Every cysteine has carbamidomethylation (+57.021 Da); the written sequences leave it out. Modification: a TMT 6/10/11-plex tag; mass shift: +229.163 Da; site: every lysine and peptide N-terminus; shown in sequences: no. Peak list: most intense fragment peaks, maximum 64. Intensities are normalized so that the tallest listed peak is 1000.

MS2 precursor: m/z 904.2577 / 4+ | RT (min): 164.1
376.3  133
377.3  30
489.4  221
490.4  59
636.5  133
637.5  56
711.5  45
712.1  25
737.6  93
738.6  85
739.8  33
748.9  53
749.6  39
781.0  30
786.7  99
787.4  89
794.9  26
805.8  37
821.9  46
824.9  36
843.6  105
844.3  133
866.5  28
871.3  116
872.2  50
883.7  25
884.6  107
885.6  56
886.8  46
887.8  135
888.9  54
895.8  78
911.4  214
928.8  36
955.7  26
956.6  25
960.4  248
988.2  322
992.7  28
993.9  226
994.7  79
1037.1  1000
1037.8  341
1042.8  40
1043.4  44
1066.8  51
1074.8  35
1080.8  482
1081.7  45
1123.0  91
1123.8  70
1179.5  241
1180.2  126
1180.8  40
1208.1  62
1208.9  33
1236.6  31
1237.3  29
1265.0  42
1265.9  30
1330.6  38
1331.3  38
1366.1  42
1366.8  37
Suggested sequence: IQLINNMLDKVNEM[Oxidation]IIGGGMAFTFLK (likely, 80%); else IQLINNMLDKVNEMIIGGGM[Oxidation]AFTFLK (unlikely, 10%); else IQLINNM[Oxidation]LDKVNEMIIGGGMAFTFLK (unlikely, 5%)
From protein: Phosphoglycerate kinase 1 (PGK1, P00558); Taxon: Homo sapiens; Observed mass: 3613.002 Da
Assignments (top candidate): 376.3 y1, 377.3 y1 13C, 489.4 y2, 490.4 y2 13C, 636.5 y3, 637.5 y3 13C, 737.6 y4, 866.5 y5-H2O, 871.3 b11++, 884.6 y5, 885.6 y5 13C, 955.7 y6, 992.7 b13++, 1123.0 b15++, 1179.5 b16++, 1265.0 b19++, 1366.1 b21++

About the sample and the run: Material from Homo sapiens was analysed. Protease for the digest: trypsin. The instrument was Orbitrap Fusion Lumos, and the fragmentation method was CID. Expect fragment mass errors of up to 0.5 m/z.